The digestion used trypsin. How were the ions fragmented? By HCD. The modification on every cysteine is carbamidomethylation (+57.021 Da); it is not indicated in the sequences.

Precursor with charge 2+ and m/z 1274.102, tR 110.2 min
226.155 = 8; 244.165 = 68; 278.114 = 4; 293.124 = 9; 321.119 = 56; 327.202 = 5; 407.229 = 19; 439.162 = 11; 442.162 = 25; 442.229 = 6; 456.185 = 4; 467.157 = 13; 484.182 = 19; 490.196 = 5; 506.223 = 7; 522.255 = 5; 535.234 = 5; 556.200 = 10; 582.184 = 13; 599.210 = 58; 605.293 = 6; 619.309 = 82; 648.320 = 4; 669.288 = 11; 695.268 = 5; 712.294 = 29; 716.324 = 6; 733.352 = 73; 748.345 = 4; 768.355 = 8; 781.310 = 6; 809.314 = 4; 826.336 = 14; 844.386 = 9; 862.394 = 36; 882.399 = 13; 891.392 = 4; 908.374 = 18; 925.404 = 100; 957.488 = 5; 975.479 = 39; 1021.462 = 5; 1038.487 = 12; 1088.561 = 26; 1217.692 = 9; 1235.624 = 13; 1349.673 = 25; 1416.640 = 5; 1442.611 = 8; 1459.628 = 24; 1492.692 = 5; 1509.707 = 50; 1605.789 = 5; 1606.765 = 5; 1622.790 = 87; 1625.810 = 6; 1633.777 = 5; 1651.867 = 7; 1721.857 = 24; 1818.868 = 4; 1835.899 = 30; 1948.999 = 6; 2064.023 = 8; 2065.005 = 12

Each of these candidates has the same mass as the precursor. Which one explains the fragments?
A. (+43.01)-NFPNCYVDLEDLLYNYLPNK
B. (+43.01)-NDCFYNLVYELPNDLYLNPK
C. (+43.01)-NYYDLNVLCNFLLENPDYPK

Answer: C
Per candidate, the matched b and y ions number 0 for A, 1 for B and 24 for C.

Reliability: 99%
Marked peaks: 244.165: y2 +PK | 407.229: y3 +Y | 522.255: y4 +D | 619.309: y5 +P | 733.352: y6 +N | 862.394: y7 +E | 975.479: y8 +L | 1088.561: y9 +L | 1235.624: y10 +F | 1349.673: y11 +N | 1509.707: y12 +C | 1622.790: y13 +L | 1721.857: y14 +V | 1835.899: y15 +N | 1948.999: y16 +L | 2064.023: y17 +D | 321.119: b2 +(+43.01)-NY | 484.182: b3 +Y | 599.210: b4 +D | 712.294: b5 +L | 826.336: b6 +N | 925.404: b7 +V | 1038.487: b8 +L | 1459.628: b11 +CNF | 226.155: y2-H2O | 716.324: y6-NH3 | 844.386: y7-H2O | 1818.868: y15-NH3 | 467.157: b3-NH3 | 582.184: b4-NH3 | 695.268: b5-NH3 | 809.314: b6-NH3 | 908.374: b7-NH3 | 1021.462: b8-NH3 | 1442.611: b11-NH3 | 293.124: a2 | 456.185: a3 | 327.202: int(LNV) | 442.162: int(YYD) | 442.229: int(DLNV) | 490.196: int(NPDY) | 506.223: int(YDLN) | 535.234: int(LCNF)